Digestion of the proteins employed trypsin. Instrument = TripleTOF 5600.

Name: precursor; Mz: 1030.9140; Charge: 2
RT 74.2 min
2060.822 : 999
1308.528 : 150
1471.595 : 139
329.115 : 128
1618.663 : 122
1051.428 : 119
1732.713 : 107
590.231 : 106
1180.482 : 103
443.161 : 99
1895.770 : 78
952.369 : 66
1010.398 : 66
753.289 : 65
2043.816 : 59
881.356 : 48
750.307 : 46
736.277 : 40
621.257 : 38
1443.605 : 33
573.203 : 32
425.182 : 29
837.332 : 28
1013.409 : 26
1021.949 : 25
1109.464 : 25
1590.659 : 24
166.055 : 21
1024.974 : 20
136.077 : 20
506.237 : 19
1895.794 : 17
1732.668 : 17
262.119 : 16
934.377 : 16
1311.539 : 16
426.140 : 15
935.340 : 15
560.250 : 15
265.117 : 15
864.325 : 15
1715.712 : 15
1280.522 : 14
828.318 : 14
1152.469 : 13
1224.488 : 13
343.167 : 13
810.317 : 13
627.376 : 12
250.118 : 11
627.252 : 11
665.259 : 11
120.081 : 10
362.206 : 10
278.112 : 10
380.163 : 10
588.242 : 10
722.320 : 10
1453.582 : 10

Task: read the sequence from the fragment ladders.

Neutral precursor mass: 2059.813 Da, from m/z 1030.9140 at charge 2+.

Stepping through the y ions from the C-terminus, beginning from water plus a proton (19.018):
y1 166.055: +147.037 = M(+15.99)
y2 329.115: +163.060 = Y
y3 443.161: +114.046 = N
y4 590.231: +147.070 = F
y5 753.289: +163.058 = Y
y6 881.356: +128.067 = Q
y7 1010.398: +129.042 = E
y8 1109.464: +99.066 = V
y9 1224.488: +115.024 = D
y10 1311.539: +87.051 = S
Delta (MH+ - last y): 749.28 = a stretch that the mass alone does not identify

b series, read from the N-terminus, starting from a proton (1.007):
b(n) 343.167: +342.160 = a stretch that the mass alone does not identify
b(n) 506.237: +163.070 = Y
b(n) 621.257: +115.020 = D
b(n) 750.307: +129.050 = E
b(n) 837.332: +87.025 = S
b(n) 952.369: +115.037 = D
b(n) 1051.428: +99.059 = V
b(n) 1180.482: +129.054 = E
b(n) 1308.528: +128.046 = Q
b(n) 1471.595: +163.067 = Y
b(n) 1618.663: +147.068 = F
b(n) 1732.713: +114.050 = N
b(n) 1895.770: +163.057 = Y
MH+ minus water minus the last b ion: 147.04 = M(+15.99)

The steps fix [342.160]YDESDVEQYFNYM[+15.9949], where a mass stands for residues that they leave open.

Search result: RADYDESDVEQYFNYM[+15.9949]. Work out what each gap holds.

342.160 = RAD (calculated 342.165)
Calculated mass 2059.811 Da; observed 2059.813 Da.

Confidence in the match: 0.99
What each peak is: 166.055 [y1], 329.115 [y2], 443.161 [y3], 590.231 [y4], 753.289 [y5], 881.356 [y6], 1010.398 [y7], 1109.464 [y8], 1224.488 [y9], 1311.539 [y10], 343.167 [b3], 506.237 [b4], 621.257 [b5], 750.307 [b6], 837.332 [b7], 952.369 [b8], 1051.428 [b9], 1180.482 [b10], 1308.528 [b11], 1471.595 [b12], 1618.663 [b13], 1732.713 [b14], 1895.770 [b15], 265.117 [y2-CH4SO], 426.140 [y3-NH3], 573.203 [y4-NH3], 736.277 [y5-NH3], 864.325 [y6-NH3], 935.340 [b8-NH3], 1453.582 [b12-H2O], 1715.712 [b14-NH3], 1443.605 [a12], 2060.822 [precursor], 250.118 [internal NY-CO], 262.119 [internal FN], 278.112 [internal NY], 425.182 [internal YFN], 120.081 [imm. F], 136.077 [imm. Y]